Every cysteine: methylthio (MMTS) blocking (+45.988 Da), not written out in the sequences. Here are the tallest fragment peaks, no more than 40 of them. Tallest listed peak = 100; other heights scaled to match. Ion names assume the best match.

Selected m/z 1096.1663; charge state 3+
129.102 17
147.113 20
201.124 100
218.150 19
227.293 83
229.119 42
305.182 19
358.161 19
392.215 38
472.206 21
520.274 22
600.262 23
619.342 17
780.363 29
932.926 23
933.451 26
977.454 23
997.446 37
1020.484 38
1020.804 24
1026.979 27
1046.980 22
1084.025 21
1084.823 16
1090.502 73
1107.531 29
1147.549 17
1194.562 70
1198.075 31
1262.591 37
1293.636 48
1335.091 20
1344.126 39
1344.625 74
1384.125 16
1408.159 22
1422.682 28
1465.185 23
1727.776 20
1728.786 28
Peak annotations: 147.11 y1+, 218.15 y2+, 305.18 y3+, 392.22 y4+, 520.27 y5+, 619.34 y6+, 1107.53 y11+, 1194.56 y12+, 1293.64 y13+, 1422.68 y14+, 780.36 y15++, 1026.98 y19++, 1147.55 y21++, 1198.08 y22++, 1262.59 y23++, 1344.13 y24++, 1408.16 y25++, 1465.19 y26++, 229.12 b2+, 358.16 b3+, 472.21 b4+, 600.26 b5+, 1727.78 b14+, 932.93 b15++, 997.45 b16++, 1046.98 b17++, 1090.50 b18++, 1384.13 b24++, 129.10 y1-H2O+, 201.12 a2+, 1344.63 y24++ isotope, 1728.79 b14+ isotope
Best hit: DIENQYETQITQIEHEVSSSGQEVQSSAK plus a sodium ion in place of a proton (+21.982 Da), site not determined
How sure: 90%
Protein match: Keratin, type I cytoskeletal 9 (KRT9, P35527)
Protein positions: 340-368
Neutral mass: 3285.477 Da

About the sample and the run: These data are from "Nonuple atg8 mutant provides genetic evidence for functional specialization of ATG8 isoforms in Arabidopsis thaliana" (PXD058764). The sample originates from Arabidopsis thaliana. Experimental condition: strain: Col-0; material: seedlings, 7-day-old; extract: streptavidin pull-down of biotinylated proteins, on-bead trypsin digest. For digestion, trypsin was used. The instrument in this experiment was Orbitrap Exploris 480; ions were fragmented by HCD.